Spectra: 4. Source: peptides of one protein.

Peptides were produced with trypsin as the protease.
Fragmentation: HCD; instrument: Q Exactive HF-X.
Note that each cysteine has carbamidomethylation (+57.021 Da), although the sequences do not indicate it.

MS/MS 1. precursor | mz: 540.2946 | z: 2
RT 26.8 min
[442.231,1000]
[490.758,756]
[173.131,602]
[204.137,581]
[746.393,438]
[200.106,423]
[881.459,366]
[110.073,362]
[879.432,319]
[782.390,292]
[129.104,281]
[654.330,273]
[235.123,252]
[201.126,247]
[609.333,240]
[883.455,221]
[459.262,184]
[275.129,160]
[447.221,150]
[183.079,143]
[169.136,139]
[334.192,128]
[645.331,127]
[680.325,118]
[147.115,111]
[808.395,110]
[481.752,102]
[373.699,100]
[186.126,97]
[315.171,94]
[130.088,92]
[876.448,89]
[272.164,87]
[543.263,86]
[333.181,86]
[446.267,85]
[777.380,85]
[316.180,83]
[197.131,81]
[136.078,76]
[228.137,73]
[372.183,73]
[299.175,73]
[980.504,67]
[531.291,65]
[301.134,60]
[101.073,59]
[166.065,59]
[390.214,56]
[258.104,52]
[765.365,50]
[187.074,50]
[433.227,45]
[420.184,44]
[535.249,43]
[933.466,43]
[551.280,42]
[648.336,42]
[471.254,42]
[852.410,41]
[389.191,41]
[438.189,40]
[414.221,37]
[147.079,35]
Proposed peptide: VPHHYLEGK, firm
Annotated peaks: 147.115 is y1, 204.137 is y2, 333.181 is y3, 446.267 is y4, 609.333 is y5, 746.393 is y6, 373.699 is y6 2+, 883.455 is y7, 442.231 is y7 2+, 980.504 is y8, 490.758 is y8 2+, 197.131 is b2, 334.192 is b3, 471.254 is b4, 876.448 is b7, 933.466 is b8, 129.104 is y1-H2O, 130.088 is y1-NH3, 186.126 is y2-H2O, 315.171 is y3-H2O, 433.227 is y7-H2O 2+, 481.752 is y8-H2O 2+, 316.180 is b3-H2O, 169.136 is a2, 531.291 is precursor-H2O 2+, 187.074 is internal EG, 235.123 is internal PH, 275.129 is internal HH, 301.134 is internal HY, 372.183 is internal PHH, 414.221 is internal HYL, 535.249 is internal PHHY, 543.263 is internal HYLE, 551.280 is internal HHYL, 648.336 is internal PHHYL, 777.380 is internal PHHYLE, 110.073 is Imm-H, 136.078 is Imm-Y

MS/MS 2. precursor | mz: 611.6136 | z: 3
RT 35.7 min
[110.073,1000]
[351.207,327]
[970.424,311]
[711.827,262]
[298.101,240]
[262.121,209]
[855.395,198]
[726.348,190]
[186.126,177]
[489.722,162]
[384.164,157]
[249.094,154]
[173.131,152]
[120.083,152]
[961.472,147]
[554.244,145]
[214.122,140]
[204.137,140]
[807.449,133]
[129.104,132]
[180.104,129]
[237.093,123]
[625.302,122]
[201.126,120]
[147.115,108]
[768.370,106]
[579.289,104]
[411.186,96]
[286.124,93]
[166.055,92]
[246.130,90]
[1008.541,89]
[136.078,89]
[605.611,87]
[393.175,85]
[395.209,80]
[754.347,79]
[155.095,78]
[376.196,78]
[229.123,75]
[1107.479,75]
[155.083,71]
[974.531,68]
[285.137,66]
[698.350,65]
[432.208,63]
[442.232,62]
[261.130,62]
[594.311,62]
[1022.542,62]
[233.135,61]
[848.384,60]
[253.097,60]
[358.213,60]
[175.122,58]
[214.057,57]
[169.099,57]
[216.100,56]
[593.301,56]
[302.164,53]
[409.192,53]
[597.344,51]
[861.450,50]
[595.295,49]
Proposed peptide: HCLPAFHDTETEYGR, firm
Annotated peaks: 175.122 is y1, 395.209 is y3, 625.302 is y5, 754.347 is y6, 855.395 is y7, 970.424 is y8, 1107.479 is y9, 554.244 is y9 2+, 711.827 is y12 2+, 768.370 is y13 2+, 848.384 is y14 2+, 298.101 is b2, 411.186 is b3, 726.348 is b6, 432.208 is b7 2+, 489.722 is b8 2+, 393.175 is b3-H2O, 698.350 is a6, 605.611 is precursor-H2O 3+, 169.099 is internal PA, 253.097 is internal HD, 285.137 is internal FH, 110.073 is Imm-H, 120.083 is Imm-F, 136.078 is Imm-Y

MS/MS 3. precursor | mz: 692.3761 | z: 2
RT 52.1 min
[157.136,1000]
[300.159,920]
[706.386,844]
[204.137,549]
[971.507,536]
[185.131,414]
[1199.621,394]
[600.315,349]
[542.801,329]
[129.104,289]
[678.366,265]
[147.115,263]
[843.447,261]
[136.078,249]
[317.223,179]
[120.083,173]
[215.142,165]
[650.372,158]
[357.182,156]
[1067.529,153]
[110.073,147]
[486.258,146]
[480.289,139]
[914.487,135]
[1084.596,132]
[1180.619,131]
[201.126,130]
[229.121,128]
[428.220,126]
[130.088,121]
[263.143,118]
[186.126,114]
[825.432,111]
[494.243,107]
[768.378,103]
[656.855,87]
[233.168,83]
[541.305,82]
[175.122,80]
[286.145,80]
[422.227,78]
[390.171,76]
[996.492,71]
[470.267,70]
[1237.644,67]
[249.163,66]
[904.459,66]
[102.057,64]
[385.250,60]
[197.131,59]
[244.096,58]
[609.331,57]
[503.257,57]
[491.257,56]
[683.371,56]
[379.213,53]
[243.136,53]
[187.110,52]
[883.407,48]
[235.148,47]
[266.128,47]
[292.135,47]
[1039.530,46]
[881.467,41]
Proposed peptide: AIDLGAHPEYLGK, firm
Annotated peaks: 147.115 is y1, 204.137 is y2, 317.223 is y3, 480.289 is y4, 609.331 is y5, 706.386 is y6, 843.447 is y7, 422.227 is y7 2+, 914.487 is y8, 971.507 is y9, 486.258 is y9 2+, 1084.596 is y10, 542.801 is y10 2+, 1199.621 is y11, 600.315 is y11 2+, 656.855 is y12 2+, 185.131 is b2, 300.159 is b3, 470.267 is b5, 541.305 is b6, 678.366 is b7, 904.459 is b9, 1067.529 is b10, 1180.619 is b11, 1237.644 is b12, 129.104 is y1-H2O, 130.088 is y1-NH3, 186.126 is y2-H2O, 187.110 is y2-NH3, 825.432 is y7-H2O, 157.136 is a2, 650.372 is a7, 1039.530 is a10, 683.371 is precursor-H2O 2+, 201.126 is internal ID-CO, 229.121 is internal ID, 266.128 is internal GAH, 286.145 is internal DLG, 357.182 is internal DLGA, 379.213 is internal LGAH, 390.171 is internal PEY, 503.257 is internal PEYL, 102.057 is Imm-E, 110.073 is Imm-H, 136.078 is Imm-Y

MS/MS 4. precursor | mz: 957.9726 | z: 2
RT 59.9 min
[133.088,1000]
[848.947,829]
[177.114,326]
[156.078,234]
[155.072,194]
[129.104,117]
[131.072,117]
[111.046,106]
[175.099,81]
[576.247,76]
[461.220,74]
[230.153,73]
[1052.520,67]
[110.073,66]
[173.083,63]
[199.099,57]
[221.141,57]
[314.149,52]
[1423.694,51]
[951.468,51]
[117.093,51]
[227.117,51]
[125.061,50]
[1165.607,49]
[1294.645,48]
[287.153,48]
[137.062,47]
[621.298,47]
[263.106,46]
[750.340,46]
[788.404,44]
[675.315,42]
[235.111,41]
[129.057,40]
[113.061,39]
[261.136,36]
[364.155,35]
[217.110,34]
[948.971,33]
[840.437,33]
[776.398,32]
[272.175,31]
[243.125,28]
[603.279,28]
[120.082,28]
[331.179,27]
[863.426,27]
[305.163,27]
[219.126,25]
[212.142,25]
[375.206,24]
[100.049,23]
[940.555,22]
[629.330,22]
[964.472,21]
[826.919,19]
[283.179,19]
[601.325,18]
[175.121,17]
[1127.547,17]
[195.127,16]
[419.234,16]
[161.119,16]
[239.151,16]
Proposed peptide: DFTKEELTYLVDFSAH, firm
Annotated peaks: 156.078 is y1, 227.117 is y2, 314.149 is y3, 461.220 is y4, 576.247 is y5, 675.315 is y6, 788.404 is y7, 951.468 is y8, 1052.520 is y9, 1165.607 is y10, 1294.645 is y11, 1423.694 is y12, 776.398 is y13 2+, 826.919 is y14 2+, 263.106 is b2, 364.155 is b3, 621.298 is b5, 750.340 is b6, 863.426 is b7, 964.472 is b8, 1127.547 is b9, 603.279 is b5-H2O, 235.111 is a2, 948.971 is precursor-H2O 2+, 110.073 is Imm-H, 120.082 is Imm-F

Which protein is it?
Ornithine carbamoyltransferase (argF, A0AAW9K323, Carnobacterium maltaromaticum).

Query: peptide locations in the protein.
DFTKEELTYLVDFSAH (16-31), VPHHYLEGK (40-48), AIDLGAHPEYLGK (69-81), HCLPAFHDTETEYGR (272-286).

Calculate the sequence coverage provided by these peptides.
53 of its 338 residues (16%).